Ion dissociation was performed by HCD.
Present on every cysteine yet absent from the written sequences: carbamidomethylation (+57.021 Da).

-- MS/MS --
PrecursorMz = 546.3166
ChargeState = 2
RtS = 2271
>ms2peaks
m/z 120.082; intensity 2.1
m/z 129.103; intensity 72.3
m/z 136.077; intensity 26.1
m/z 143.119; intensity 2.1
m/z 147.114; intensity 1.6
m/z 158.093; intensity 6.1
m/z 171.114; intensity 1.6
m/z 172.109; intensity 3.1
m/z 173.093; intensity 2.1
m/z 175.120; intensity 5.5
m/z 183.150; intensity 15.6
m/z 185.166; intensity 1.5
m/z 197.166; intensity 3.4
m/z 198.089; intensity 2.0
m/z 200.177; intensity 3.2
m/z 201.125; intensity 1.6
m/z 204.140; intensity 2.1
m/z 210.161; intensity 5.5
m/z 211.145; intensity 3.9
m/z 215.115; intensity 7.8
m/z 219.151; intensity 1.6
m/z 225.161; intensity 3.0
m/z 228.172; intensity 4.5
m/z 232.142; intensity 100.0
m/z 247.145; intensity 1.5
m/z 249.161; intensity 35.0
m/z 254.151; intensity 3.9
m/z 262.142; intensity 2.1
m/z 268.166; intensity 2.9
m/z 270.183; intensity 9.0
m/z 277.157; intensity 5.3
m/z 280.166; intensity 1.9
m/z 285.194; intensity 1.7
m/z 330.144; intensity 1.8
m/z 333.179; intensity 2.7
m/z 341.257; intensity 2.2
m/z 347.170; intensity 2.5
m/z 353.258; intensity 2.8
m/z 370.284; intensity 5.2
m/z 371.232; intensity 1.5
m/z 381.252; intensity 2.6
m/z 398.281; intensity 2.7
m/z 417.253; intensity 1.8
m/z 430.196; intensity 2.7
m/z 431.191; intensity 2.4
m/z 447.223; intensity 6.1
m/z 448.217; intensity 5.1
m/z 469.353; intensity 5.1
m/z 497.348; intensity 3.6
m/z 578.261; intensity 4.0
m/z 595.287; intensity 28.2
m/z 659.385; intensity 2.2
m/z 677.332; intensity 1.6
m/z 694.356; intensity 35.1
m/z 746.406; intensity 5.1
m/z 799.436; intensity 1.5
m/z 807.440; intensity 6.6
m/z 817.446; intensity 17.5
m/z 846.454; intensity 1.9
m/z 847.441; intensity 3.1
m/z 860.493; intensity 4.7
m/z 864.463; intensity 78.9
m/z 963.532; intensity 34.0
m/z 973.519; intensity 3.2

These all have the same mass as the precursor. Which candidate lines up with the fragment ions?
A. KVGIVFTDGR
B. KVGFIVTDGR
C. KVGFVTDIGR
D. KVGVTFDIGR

Option A, KVGIVFTDGR.

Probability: 0.99
Interpreted peaks: 232.142 [y2]; 864.463 [y8]; 694.356 [y6]; 963.532 [y9]; 595.287 [y5]; 270.183 [internal VGI]; 215.115 [y2-NH3]; 807.440 [y7]; 158.093 [y1-NH3]; 175.120 [y1]; 210.161 [b2-H2O]; 370.284 [a4]; 469.353 [a5]; 448.217 [y4]; 860.493 [b8]; 228.172 [b2]; 578.261 [y5-NH3]; 211.145 [b2-NH3]; 497.348 [b5]; 200.177 [a2]; 847.441 [y8-NH3]; 268.166 [b3-NH3]; 398.281 [b4]; 381.252 [b4-NH3]; 347.170 [y3]; 431.191 [y4-NH3]; 120.082 [F immonium]; 143.119 [internal GI-CO]; 846.454 [y8-H2O]; 417.253 [internal GIVF]; 330.144 [y3-NH3]; 285.194 [b3]; 171.114 [internal GI]; 677.332 [y6-NH3]; 219.151 [internal VF-CO]; 247.145 [internal VF]